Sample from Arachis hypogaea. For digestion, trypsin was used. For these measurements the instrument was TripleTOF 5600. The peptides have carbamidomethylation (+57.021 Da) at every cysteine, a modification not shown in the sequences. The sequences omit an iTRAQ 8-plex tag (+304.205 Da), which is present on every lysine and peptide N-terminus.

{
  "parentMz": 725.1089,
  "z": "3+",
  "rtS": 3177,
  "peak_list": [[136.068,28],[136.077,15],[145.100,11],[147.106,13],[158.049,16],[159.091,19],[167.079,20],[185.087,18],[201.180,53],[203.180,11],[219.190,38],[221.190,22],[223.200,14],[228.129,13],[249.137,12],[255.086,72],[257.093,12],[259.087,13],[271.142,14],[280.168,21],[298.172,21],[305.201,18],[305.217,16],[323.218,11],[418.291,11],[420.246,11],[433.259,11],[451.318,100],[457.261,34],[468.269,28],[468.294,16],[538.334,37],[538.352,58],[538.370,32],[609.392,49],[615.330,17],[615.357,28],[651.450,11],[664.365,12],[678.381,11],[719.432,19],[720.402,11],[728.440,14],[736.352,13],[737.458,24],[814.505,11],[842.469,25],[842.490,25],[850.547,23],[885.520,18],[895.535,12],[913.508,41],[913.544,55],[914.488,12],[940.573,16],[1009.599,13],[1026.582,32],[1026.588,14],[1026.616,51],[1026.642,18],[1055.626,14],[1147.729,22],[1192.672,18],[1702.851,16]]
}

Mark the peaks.
136.077 -> imm(Y), 305.201 -> y3++, 451.318 -> y1, 468.269 -> b1, 538.352 -> y2, 609.392 -> y3, 719.432 -> precursor-NH3+++, 728.440 -> b3, 737.458 -> y4, 842.469 -> b4, 885.520 -> a5, 913.508 -> b5, 1026.588 -> b6, 1192.672 -> b8-H2O

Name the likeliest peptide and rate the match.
{"YFLNALPSLLQASK": "very high, 99%"}

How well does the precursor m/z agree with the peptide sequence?
The calculated m/z equals 725.0995; accordingly, the error equals +12.9 ppm.

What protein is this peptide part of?
Lipoxygenase (Ahy_A09g045390, A0A445BMA0), residues 829 to 842 (shared; other genes: 1).

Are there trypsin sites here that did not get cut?
No.